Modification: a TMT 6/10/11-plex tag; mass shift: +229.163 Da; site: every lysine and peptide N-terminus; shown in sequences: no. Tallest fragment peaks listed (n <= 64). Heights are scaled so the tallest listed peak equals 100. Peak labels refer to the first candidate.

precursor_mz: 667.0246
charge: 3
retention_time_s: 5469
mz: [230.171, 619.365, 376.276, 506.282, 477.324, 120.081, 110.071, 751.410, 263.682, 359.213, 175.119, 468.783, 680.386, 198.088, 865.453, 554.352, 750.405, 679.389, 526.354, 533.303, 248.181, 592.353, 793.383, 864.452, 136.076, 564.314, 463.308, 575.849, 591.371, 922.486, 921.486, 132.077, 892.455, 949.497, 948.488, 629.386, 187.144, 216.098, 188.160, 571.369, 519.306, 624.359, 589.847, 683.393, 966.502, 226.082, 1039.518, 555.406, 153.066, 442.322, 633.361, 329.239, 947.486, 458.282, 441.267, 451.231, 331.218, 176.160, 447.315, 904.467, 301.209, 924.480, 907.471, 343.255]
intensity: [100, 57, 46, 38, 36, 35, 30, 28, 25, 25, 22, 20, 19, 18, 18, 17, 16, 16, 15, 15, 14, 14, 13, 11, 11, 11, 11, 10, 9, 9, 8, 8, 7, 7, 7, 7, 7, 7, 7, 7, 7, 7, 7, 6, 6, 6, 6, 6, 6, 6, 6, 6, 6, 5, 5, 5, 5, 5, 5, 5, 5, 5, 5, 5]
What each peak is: y1 +K at 376.276 | y2 +T at 477.324 | y3 +D at 592.353 | y4 +S at 679.389 | y6 +NQ at 921.486 | b1 +E at 359.213 | b2 +F at 506.282 | b3 +L at 619.365 | b4 +M at 750.405 | b5 +N at 864.452 | y6-NH3 at 904.467 | b6-H2O at 947.486 | a1 at 331.218 | a3 at 591.371 | imm(F) at 120.081 | intact tag at 230.171 | y6+i at 922.486
First choice: EFLMNTLNQSDTK
Est. probability: 99%
Competing matches: none
Elemental formula: C81[13C]8H145N19[15N]2O28S
Precursor mass error: +1.1 ppm
Share of listed intensity explained: 48%
Bonds covered: 10 of 12
Protein match: Pre-mRNA cleavage complex 2 protein Pcf11 (PCF11, O94913)
Protein positions: 316-328
Precursor neutral mass: 1998.052 Da

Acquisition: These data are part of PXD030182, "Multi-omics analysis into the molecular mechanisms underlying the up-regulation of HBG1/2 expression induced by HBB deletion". Sample from Homo sapiens. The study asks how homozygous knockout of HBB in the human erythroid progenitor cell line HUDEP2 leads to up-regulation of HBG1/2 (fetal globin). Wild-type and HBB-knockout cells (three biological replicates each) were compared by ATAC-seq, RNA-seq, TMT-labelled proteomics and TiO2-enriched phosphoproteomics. FASP trypsin digestion, 6-plex TMT labelling, HPLC peptide fractionation, TiO2 phosphopeptide enrichment; nano-LC (EASY-nLC 1000) C18 gradient with formic acid/acetonitrile, Orbitrap Exploris 480, DDA top-15 HCD. Recorded for this sample: strain: HUDEP2; material: cells; mixed conditions: wild type and HBB knockout. Digestion of the proteins employed trypsin. Fragmentation was done with HCD.